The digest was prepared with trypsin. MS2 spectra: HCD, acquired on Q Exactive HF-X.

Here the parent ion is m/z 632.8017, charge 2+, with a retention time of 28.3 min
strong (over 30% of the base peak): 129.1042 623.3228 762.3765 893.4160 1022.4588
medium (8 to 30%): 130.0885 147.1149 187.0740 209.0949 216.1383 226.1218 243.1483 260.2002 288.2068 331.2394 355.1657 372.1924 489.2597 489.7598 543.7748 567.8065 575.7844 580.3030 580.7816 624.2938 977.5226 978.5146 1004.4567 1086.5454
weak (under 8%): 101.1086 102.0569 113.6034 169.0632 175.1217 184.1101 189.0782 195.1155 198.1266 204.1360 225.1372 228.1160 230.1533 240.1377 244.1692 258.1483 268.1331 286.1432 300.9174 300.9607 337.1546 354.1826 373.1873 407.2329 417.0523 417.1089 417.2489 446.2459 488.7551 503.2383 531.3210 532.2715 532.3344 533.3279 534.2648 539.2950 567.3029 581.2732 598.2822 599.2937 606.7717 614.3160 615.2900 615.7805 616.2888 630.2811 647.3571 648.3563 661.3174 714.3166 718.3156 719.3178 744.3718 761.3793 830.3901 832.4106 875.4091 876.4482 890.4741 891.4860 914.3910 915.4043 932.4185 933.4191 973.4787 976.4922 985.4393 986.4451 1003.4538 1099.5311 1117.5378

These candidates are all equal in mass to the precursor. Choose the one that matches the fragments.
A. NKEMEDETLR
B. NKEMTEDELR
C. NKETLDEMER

NKEMTEDELR (B).

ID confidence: near certain
Explained peaks: y8 1022.46, y7 893.42, y6 762.38, b2-NH3 226.12, precursor-NH3^2 624.29, b3 372.19, b2 243.15, y8-H2O 1004.46, y2 288.21, b3-NH3 355.17, y9^2 575.78, y3 417.25, y5 661.32, b3-H2O 354.18, y1 175.12, b2-H2O 225.14, imm(E) 102.06, b4 503.24, y4 532.27, y6-H2O 744.37, imm(K) 101.11, y7-H2O 875.41
Apparently also in the isolation window: EGVSKDDAEALK/2 at m/z 631.32, with y1 147.11, b2 187.07, y2 260.20, b3 286.14, y3 331.24, y5 531.32, y7 761.38